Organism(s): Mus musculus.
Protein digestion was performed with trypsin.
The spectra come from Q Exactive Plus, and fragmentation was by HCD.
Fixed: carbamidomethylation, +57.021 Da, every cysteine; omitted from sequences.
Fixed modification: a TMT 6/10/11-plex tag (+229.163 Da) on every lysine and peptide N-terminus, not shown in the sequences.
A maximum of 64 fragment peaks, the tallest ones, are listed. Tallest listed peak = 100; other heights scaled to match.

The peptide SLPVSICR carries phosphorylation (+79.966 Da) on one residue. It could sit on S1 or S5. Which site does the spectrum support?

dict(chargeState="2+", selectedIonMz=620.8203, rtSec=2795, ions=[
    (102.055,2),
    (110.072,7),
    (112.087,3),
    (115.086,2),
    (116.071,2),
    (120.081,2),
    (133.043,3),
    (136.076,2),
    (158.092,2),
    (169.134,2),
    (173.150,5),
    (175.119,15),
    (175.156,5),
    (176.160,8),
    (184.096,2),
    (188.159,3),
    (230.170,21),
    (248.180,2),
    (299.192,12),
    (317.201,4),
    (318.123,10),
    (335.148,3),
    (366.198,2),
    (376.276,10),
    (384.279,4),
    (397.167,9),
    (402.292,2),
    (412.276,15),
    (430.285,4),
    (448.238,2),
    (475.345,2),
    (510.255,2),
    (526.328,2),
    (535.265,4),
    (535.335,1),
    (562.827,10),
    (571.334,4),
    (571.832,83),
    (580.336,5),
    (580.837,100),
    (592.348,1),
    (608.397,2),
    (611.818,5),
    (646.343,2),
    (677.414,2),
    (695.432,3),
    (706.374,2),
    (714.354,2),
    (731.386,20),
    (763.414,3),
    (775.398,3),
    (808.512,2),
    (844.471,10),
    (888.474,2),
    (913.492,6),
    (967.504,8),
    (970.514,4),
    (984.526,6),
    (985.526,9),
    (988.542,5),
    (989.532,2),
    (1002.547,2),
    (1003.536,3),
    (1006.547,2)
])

With the modification at S1, the peptide reads S[Phospho]LPVSICR. y4 at 535.265, y6 at 731.386 and y7 at 844.471 will fit S1 but will not fit S5.

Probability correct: 0.99
Fragment ions: 571.83 (precursor-H3PO4++); 230.17 (tag ion); 731.39 (y6); 412.28 (b2-H3PO4); 175.12 (y1); 318.12 (y2-NH3); 844.47 (y7); 397.17 (b1); 611.82 (precursor-H2O++); 535.27 (y4); 775.40 (b5-H2O); 695.43 (b5-H3PO4); 112.09 (imm(R-NH3)); 335.15 (y2); 133.04 (imm(C(cam))); 158.09 (y1-NH3); 888.47 (b6-H2O); 448.24 (y3); 808.51 (b6-H3PO4); 706.37 (b4); 510.26 (b2); 608.40 (b4-H3PO4); 366.20 (y6++); 714.35 (y6-NH3)